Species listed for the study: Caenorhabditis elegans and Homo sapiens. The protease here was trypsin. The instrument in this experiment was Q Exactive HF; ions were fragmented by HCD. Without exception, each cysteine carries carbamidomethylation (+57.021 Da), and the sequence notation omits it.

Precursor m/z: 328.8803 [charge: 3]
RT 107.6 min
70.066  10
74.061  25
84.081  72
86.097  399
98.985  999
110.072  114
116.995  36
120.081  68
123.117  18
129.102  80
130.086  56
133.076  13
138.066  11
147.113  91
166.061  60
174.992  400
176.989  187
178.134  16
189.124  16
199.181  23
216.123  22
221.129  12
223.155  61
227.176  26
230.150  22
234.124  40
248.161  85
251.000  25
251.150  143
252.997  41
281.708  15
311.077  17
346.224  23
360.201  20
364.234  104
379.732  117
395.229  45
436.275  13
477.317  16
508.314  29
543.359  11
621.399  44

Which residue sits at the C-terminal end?
Lysine (K).

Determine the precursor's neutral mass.
Result 983.619 Da; calc: (m/z − 1.00728) × 3.

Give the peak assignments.
147.113 y1, 74.061 y1++, 248.161 y2, 395.229 y3, 508.314 y4, 621.399 y5, 379.732 y6++, 436.275 y7++, 227.176 b2, 364.234 b3, 477.317 b4, 129.102 y1-H2O, 130.086 y1-NH3, 230.150 y2-H2O, 346.224 b3-H2O, 199.181 a2, 84.081 imm(K-NH3), 86.097 imm(L/I), 110.072 imm(H), 120.081 imm(F)

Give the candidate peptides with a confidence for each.
LLHLLFTK [very strong]

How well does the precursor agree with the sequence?
The expected m/z is 328.8795, making the error +2.3 ppm.

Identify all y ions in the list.
y1, y2, y3, y4, y5, y6 and y7.

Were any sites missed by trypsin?
No missed cleavages.